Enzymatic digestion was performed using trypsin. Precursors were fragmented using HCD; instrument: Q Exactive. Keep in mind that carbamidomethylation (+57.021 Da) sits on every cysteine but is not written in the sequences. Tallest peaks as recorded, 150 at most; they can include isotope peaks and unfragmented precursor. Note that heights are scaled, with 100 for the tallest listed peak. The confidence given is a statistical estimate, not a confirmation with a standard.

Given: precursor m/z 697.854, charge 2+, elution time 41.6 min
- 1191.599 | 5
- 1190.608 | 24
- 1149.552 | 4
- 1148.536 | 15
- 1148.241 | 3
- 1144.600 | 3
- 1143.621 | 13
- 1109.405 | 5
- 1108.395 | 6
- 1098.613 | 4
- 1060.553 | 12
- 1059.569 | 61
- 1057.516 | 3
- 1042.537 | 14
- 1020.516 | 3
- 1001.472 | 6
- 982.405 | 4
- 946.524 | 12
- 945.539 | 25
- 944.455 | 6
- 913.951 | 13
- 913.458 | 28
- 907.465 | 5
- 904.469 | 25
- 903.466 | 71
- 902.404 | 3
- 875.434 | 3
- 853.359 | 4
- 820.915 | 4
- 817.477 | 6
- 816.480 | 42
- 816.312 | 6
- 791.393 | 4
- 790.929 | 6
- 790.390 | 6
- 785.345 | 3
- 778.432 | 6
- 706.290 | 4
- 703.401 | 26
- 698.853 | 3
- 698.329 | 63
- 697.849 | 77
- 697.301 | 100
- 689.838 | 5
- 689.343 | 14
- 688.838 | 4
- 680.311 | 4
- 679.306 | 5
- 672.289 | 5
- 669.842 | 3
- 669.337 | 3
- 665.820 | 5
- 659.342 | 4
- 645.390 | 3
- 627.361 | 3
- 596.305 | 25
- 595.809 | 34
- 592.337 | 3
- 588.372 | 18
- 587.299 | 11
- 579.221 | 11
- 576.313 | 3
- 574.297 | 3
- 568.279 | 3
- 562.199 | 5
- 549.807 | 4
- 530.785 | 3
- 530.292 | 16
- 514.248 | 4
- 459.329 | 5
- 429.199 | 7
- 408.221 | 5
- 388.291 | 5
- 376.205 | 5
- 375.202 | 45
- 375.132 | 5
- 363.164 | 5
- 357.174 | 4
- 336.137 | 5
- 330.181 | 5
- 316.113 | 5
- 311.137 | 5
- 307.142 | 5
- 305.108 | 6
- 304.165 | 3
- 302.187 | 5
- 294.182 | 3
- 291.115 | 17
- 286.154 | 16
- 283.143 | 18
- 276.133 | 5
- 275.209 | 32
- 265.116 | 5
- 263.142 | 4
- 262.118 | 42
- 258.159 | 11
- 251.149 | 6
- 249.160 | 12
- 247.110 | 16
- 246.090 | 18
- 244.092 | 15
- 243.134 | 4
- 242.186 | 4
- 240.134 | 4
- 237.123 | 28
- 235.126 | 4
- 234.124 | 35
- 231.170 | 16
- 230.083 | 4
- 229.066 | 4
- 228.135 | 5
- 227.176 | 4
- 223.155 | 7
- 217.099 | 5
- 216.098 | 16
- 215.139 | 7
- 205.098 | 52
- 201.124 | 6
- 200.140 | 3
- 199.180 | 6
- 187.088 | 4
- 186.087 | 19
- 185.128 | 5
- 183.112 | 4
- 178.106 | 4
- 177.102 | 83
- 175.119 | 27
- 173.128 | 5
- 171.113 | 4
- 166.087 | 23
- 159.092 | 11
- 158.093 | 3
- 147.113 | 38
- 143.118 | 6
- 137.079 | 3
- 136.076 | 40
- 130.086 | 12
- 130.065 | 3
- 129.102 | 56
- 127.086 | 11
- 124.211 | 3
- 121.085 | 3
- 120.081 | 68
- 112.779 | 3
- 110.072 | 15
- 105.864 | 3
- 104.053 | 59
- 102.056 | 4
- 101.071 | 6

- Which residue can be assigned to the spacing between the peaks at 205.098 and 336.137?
  The spacing comes out at 131.039. That corresponds to methionine (M), residue mass 131.040.

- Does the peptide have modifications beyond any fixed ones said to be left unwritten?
  No, there is none to report.

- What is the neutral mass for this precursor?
  First m/z − 1.00728, then × 2: 1393.693 Da.

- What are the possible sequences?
  GFMNEIDEAIKK 0.99

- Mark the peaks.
  147.113 is y(1), 275.209 is y(2), 388.291 is y(3), 459.329 is y(4), 588.372 is y(5), 703.401 is y(6), 816.480 is y(7), 945.539 is y(8), 1059.569 is y(9), 530.292 is y(9)^2, 1190.608 is y(10), 595.809 is y(10)^2, 669.337 is y(11)^2, 205.098 is b(2), 336.137 is b(3), 579.221 is b(5), 129.102 is y(1)-H2O, 130.086 is y(1)-NH3, 1042.537 is y(9)-NH3, 587.299 is y(10)-NH3^2, 187.088 is b(2)-H2O, 562.199 is b(5)-NH3, 177.102 is a(2), 688.838 is precursor-H2O^2, 689.343 is precursor-NH3^2, 697.849 is precursor^2, 185.128 is internal AI, 215.139 is internal EI-CO, 216.098 is internal NE-CO, 242.186 is internal IK, 243.134 is internal EI, 244.092 is internal NE, 246.090 is internal MN, 316.113 is internal DEA, 357.174 is internal NEI, 375.132 is internal MNE, 429.199 is internal IDEA, 102.056 is Imm-E, 104.053 is Imm-M, 120.081 is Imm-F, 121.085 is Imm-F iso1, 178.106 is a(2) iso1, 217.099 is internal NE-CO iso1, 596.305 is y(10)^2 iso1, 669.842 is y(11)^2 iso1, 689.838 is precursor-NH3^2 iso1, 817.477 is y(7) iso1

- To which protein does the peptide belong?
  Transcriptional coactivator p15 (PC4) C-terminal domain-containing protein (PSYICH_LOCUS10199, A0A9P0D0T5), residues 106 to 117.

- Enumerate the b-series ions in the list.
  b2, b3 and b5.

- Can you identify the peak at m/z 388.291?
  For m/z 388.291, the assignment is y(3): the last 3 residues (IKK), charge 1+.